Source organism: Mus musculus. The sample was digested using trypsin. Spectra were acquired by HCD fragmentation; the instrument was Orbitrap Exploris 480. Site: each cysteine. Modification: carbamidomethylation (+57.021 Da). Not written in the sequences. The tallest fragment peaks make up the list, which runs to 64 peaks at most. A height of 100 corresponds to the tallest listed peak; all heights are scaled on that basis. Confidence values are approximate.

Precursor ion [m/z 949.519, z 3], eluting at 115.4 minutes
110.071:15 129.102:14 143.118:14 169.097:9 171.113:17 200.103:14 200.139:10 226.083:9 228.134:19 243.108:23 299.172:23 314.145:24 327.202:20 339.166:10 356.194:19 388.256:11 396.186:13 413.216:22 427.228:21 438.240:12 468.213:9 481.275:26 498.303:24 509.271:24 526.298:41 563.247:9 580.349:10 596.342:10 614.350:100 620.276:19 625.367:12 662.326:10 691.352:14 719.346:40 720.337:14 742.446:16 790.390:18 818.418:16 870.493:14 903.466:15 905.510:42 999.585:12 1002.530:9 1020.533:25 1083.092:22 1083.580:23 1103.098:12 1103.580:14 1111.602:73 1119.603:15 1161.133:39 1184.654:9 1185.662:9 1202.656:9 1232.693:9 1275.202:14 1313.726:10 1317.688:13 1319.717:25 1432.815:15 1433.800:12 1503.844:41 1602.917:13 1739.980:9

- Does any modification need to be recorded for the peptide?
  Negative.

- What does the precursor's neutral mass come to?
  Mass (neutral) 2845.535 Da, computed as (m/z − 1.00728) × 3.

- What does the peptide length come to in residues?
  Its length is 26 residues.

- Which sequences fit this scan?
  VAQNLVGPDNVHVALSLVDYKPELQK [99%]

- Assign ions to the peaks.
  y5 614.350
y20(2+) 1111.602
y7 905.510
b5 526.298
y13 1503.844
y21(2+) 1161.133
y11 1319.717
y8 1020.533
AQN internal 314.145
b5-17 509.271
a5 498.303
b3 299.172
QN internal 243.108
b4 413.216
y19(2+) 1083.092
AQNL internal 427.228
NLV internal 327.202
NL internal 228.134
QNL internal 356.194
b2 171.113
y6 742.446
y9 1119.603
y12 1432.815
imm. H 110.071
a2 143.118
AQ internal 200.103
y15(2+) 870.493
y1-18 129.102
b4-17 396.186
y14 1602.917
b6 625.367
y20-17(2+) 1103.098
y3 388.256
PDNVHV internal 662.326
NL-28 internal 200.139
y5-18 596.342
y15 1739.980
y10 1232.693
y8-18 1002.530

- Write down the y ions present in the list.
  y3, y5, y6, y7, y8, y9, y10, y11, y12, y13, y14, y15, y19, y20 and y21.

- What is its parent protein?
  Structural maintenance of chromosomes protein 2 (Smc2, Q8CG48), residues 593 to 618.